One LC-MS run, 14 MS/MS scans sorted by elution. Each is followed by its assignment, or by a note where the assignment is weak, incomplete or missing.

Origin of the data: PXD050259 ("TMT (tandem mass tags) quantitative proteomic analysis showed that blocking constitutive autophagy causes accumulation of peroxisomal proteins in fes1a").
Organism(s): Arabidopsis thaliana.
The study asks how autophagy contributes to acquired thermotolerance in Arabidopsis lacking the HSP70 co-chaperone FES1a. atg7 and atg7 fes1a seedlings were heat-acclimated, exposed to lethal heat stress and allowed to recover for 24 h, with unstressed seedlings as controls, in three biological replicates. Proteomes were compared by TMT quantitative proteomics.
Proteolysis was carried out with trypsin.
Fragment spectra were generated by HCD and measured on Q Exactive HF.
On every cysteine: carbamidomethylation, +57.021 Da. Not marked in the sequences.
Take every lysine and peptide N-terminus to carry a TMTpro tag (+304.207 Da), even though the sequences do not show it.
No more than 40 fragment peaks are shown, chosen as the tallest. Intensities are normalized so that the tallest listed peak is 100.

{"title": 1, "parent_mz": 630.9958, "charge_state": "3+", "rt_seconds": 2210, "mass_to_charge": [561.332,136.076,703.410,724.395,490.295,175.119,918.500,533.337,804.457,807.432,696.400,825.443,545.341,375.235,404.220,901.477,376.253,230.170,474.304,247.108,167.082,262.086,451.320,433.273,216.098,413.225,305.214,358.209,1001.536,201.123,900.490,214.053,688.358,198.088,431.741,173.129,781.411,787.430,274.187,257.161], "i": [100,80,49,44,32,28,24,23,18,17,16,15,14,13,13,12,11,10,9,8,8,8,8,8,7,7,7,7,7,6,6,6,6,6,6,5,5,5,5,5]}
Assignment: AGGAYTM[+15.9949]NTASAVTVR selected as M+1 (99%)
Elemental formula: C73[13C]7H133N21[15N]2O27S
Matched peaks: 561.332 = b4, 136.076 = imm(Y), 703.410 = y7, 724.395 = b5, 490.295 = b3, 175.119 = y1, 918.500 = y9, 533.337 = a4, 804.457 = y8, 807.432 = b6-18, 696.400 = a5, 825.443 = b6, 545.341 = y5, 375.235 = y3, 901.477 = y9-17, 376.253 = b1, 474.304 = y4, 262.086 = int M[+15.9949]N, 433.273 = b2, 216.098 = int NT, 305.214 = cleaved tag, 358.209 = y3-17, 1001.536 = y10-64, 201.123 = int VT, 900.490 = y9-18, 198.088 = int NT-18, 173.129 = int VT-28, 787.430 = y8-17, 274.187 = y2, 257.161 = y2-17

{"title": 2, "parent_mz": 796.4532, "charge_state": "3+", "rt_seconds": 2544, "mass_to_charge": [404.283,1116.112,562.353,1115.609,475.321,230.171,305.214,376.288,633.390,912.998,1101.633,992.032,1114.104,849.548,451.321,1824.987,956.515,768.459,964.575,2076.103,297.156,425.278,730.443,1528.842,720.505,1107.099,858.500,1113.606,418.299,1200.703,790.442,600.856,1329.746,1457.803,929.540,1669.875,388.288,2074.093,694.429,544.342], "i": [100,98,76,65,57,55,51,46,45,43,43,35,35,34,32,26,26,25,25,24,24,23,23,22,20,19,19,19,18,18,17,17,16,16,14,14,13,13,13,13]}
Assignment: VASPAQAQEVHDELRK selected as M+1 (99%)
Elemental formula: C91[13C]14H174N26[15N]4O32
Matched peaks: 404.283 = b1, 562.353 = b3, 475.321 = b2, 305.214 = cleaved tag, 376.288 = a1, 912.998 = y13(2+), 1101.633 = y6, 992.032 = y15(2+), 849.548 = y4, 451.321 = y1, 1824.987 = y13, 956.515 = y14(2+), 964.575 = y5, 297.156 = int PAQ, 425.278 = y4(2+), 730.443 = b5, 1528.842 = y10, 720.505 = y3, 858.500 = b6, 1200.703 = y7, 790.442 = precursor-17(3+), 600.856 = y7(2+), 1329.746 = y8, 1457.803 = y9, 929.540 = b7, 544.342 = b3-18

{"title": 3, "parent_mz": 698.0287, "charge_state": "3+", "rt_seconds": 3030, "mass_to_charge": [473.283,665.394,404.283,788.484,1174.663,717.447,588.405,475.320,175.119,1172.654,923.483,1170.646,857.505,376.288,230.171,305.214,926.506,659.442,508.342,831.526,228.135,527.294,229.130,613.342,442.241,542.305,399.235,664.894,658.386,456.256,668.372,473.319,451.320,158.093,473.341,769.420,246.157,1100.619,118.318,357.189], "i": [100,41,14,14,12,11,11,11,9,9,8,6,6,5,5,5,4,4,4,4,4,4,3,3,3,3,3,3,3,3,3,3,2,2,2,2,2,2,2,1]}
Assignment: GILAM[+15.9949]DESNATCGK selected as M+1 (85%)
Elemental formula: C74[13C]14H149N19[15N]4O30S2
Matched peaks: 588.405 = b3, 475.320 = b2, 857.505 = b6-64, 305.214 = cleaved tag, 659.442 = b4, 508.342 = y2, 668.372 = y3, 451.320 = y1, 769.420 = y4

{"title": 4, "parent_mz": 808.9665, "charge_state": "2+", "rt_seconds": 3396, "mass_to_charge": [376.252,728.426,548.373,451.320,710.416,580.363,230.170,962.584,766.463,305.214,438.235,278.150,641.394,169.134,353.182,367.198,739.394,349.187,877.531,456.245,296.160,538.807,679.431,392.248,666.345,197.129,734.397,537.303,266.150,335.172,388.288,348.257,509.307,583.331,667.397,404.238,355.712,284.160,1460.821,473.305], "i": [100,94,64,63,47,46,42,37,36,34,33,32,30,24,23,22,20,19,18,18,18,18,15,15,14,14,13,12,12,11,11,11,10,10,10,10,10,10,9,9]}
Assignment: GFTEPLSEK selected as M+1 (99%)
Elemental formula: C61[13C]14H120N12[15N]4O22
Matched peaks: 451.320 = y1, 580.363 = y2, 305.214 = cleaved tag, 739.394 = b4, 877.531 = y5, 509.307 = b2, 667.397 = y3

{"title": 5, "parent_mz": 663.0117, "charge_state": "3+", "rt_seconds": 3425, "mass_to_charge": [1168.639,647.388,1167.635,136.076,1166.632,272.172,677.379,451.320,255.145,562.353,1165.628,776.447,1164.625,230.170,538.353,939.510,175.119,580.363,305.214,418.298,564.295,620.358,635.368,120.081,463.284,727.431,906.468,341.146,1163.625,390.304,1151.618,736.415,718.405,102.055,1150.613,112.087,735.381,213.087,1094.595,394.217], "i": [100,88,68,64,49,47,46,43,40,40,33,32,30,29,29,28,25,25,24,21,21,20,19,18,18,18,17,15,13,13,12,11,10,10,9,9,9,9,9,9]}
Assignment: SAVSSCEAYFEK selected as M+1 (99%)
Elemental formula: C75[13C]14H138N16[15N]4O28S
Matched peaks: 136.076 = imm(Y), 451.320 = y1, 562.353 = b3, 580.363 = y2, 305.214 = cleaved tag, 120.081 = imm(F), 463.284 = b2, 727.431 = y3, 736.415 = b5, 718.405 = b5-18, 102.055 = imm(E)

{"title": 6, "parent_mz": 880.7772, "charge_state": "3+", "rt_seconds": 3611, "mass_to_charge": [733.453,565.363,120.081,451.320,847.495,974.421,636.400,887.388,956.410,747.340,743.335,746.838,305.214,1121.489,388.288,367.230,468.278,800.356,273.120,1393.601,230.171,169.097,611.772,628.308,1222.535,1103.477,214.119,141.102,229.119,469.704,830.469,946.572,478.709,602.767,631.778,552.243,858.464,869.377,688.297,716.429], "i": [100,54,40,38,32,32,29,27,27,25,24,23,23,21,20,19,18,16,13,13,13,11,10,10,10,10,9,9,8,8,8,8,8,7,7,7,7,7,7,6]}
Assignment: YCDGSSFTGNVEAVNPANK selected as M+2 (99%)
Elemental formula: C101[13C]14H178N26[15N]4O38S
Matched peaks: 733.453 = y4, 565.363 = y2, 120.081 = imm(F), 451.320 = y1, 847.495 = y5, 974.421 = b6, 636.400 = y3, 887.388 = b5, 956.410 = b6-18, 743.335 = b3, 305.214 = cleaved tag, 1121.489 = b7, 367.230 = y4(2+), 468.278 = b1, 800.356 = b4, 273.120 = int TGN, 1393.601 = b10, 169.097 = int PA, 628.308 = b2, 1222.535 = b8, 1103.477 = b7-18, 214.119 = int NV, 141.102 = int PA-28, 229.119 = int VE, 830.469 = y5-17, 946.572 = y6, 869.377 = b5-18, 716.429 = y4-17

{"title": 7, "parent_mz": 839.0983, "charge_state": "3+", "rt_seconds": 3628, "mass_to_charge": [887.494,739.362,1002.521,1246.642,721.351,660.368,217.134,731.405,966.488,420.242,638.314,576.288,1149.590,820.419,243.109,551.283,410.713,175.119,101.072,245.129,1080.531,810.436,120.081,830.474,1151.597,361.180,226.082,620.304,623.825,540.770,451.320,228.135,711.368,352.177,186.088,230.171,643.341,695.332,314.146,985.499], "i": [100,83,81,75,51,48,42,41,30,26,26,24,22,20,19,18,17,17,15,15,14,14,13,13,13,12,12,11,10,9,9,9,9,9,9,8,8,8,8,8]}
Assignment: DMSTVQNATP[+15.9949]FNGVAPSTTVR selected as M+2 (95%)
Elemental formula: C100[13C]7H174N28[15N]2O37S
Matched peaks: 887.494 = y9, 739.362 = b4, 721.351 = b4-18, 660.368 = y6, 731.405 = y7, 966.488 = b6, 420.242 = b1, 638.314 = b3, 820.419 = b5-18, 243.109 = int QN, 551.283 = b2, 175.119 = y1, 101.072 = imm(Q), 1080.531 = b7, 120.081 = imm(F), 830.474 = y8, 620.304 = b3-18, 228.135 = int VQ, 711.368 = a4, 186.088 = int NA, 643.341 = y6-17, 314.146 = int QNA

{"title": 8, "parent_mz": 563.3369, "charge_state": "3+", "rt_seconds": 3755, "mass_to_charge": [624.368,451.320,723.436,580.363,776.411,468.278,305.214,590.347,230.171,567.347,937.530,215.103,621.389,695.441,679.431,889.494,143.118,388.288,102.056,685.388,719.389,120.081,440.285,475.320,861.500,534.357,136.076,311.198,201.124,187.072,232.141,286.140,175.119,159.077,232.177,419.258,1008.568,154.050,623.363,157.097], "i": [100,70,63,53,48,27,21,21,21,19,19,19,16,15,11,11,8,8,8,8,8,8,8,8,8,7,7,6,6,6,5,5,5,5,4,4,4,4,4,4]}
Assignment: YVGVVDAVEK selected as M+1 (99%)
Elemental formula: C65[13C]14H129N13[15N]4O22
Matched peaks: 624.368 = b3, 451.320 = y1, 723.436 = b4, 580.363 = y2, 468.278 = b1, 305.214 = cleaved tag, 567.347 = b2, 937.530 = b6, 215.103 = int VD, 695.441 = a4, 679.431 = y3, 102.056 = imm(E), 440.285 = a1, 136.076 = imm(Y), 187.072 = int DA, 286.140 = int VDA, 159.077 = int DA-28, 1008.568 = b7, 157.097 = int VG

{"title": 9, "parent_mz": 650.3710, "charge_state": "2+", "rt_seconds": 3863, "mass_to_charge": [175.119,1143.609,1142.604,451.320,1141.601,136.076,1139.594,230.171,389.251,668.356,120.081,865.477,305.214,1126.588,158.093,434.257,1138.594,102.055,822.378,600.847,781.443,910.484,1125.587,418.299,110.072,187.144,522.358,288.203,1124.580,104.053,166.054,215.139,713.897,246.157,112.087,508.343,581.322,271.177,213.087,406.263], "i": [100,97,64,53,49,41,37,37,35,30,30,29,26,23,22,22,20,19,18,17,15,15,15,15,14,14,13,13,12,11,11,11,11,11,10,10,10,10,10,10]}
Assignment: EFSIETLR selected as M+1 (50%) / EFSIETIR selected as M+1 (50%)
Mass alone cannot separate the I and L versions.
Matched peaks for the leading candidate: 175.119 = y1, 389.251 = y3, 668.356 = b3, 120.081 = imm(F), 865.477 = y7, 305.214 = cleaved tag, 158.093 = y1-17, 434.257 = b1, 102.055 = imm(E), 781.443 = b4, 910.484 = b5, 288.203 = y2, 112.087 = imm(R-17), 581.322 = b2, 271.177 = y2-17, 406.263 = a1

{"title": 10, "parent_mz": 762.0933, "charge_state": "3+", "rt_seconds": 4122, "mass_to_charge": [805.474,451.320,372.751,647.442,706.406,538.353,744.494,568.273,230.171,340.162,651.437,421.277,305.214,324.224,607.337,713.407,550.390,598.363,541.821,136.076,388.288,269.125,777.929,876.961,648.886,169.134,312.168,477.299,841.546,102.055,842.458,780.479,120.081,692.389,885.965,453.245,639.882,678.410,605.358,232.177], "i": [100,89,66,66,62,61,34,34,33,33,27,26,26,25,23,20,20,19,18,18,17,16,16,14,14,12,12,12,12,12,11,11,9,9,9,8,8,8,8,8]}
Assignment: NSTVVPGGGAIDMEISK selected as M+1 (90%)
Elemental formula: C86[13C]14H169N21[15N]4O32S
Matched peaks: 805.474 = b5, 451.320 = y1, 706.406 = b4, 538.353 = y2, 340.162 = int PGGGA, 651.437 = y3, 305.214 = cleaved tag, 607.337 = b3, 269.125 = int PGGG, 102.055 = imm(E), 780.479 = y4, 453.245 = int PGGGAI, 678.410 = a4

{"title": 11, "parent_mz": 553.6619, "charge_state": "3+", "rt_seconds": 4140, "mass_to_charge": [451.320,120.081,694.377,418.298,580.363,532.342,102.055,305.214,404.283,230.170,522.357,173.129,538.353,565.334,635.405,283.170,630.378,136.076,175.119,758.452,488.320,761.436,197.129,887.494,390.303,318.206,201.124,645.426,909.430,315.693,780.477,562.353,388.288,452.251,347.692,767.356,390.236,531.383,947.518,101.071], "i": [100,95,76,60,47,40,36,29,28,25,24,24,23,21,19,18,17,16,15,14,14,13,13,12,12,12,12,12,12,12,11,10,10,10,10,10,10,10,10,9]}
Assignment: IM[+15.9949]EIASLEK selected as M+1 (99%)
Elemental formula: C61[13C]14H130N12[15N]4O22S
Matched peaks: 451.320 = y1, 694.377 = b3, 418.298 = b1, 580.363 = y2, 102.055 = imm(E), 305.214 = cleaved tag, 565.334 = b2, 630.378 = b3-64, 390.303 = a1, 780.477 = y4, 562.353 = y2-18, 947.518 = b6-18

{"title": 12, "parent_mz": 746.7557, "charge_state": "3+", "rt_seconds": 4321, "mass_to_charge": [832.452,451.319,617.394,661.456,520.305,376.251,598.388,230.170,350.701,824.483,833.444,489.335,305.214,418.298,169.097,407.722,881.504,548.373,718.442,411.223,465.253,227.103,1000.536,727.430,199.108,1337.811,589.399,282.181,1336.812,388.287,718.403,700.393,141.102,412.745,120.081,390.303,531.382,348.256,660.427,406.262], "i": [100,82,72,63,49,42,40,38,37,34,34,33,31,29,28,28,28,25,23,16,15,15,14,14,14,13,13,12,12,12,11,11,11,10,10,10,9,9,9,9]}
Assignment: TNPTNPAIELGPEFK selected as M+2 (99%)
Elemental formula: C89[13C]14H164N20[15N]4O30
Matched peaks: 832.452 = b5, 451.319 = y1, 520.305 = b2, 598.388 = y2, 824.483 = y4, 305.214 = cleaved tag, 881.504 = y5, 411.223 = int PAIE, 1000.536 = b7, 727.430 = y3, 282.181 = int PAI, 718.403 = b4, 700.393 = b4-18, 412.745 = y4(2+), 120.081 = imm(F), 406.262 = b1

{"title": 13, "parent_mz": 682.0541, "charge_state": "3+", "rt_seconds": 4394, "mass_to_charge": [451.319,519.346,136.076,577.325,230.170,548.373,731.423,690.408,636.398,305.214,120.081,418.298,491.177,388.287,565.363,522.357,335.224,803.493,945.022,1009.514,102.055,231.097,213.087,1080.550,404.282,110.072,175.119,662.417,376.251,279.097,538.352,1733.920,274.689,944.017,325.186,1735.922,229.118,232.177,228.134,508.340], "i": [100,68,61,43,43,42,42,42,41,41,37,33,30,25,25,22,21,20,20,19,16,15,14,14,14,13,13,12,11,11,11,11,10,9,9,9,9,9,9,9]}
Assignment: LTPDYDALDVANK selected as M+1 (90%)
Elemental formula: C79[13C]14H149N17[15N]4O29
Matched peaks: 451.319 = y1, 519.346 = b2, 136.076 = imm(Y), 731.423 = b4, 636.398 = y3, 305.214 = cleaved tag, 418.298 = b1, 491.177 = int PDYD, 565.363 = y2, 1009.514 = b6, 213.087 = int PD, 1080.550 = b7, 279.097 = int DY, 229.118 = int LD

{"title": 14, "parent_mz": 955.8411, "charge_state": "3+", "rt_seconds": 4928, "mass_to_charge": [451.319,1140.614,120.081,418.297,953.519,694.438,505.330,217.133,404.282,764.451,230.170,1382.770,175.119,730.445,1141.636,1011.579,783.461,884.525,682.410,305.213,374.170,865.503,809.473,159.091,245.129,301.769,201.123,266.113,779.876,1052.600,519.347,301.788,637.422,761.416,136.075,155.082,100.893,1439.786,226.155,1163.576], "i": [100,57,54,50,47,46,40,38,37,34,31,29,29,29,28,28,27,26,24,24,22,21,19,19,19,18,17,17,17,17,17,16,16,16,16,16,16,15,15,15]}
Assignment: LTYTLDEIEGPFEVGSDGSVK selected as M+1 (99%)
Elemental formula: C116[13C]14H204N24[15N]4O43
Matched peaks: 451.319 = y1, 1140.614 = b7, 120.081 = imm(F), 418.297 = b1, 953.519 = y7, 694.438 = y4, 217.133 = int PF-28, 1011.579 = b6, 783.461 = b4, 682.410 = b3, 305.213 = cleaved tag, 374.170 = int PFE, 809.473 = y5, 245.129 = int PF, 1052.600 = y8, 519.347 = b2, 637.422 = y3, 136.075 = imm(Y), 155.082 = int GP, 1439.786 = b10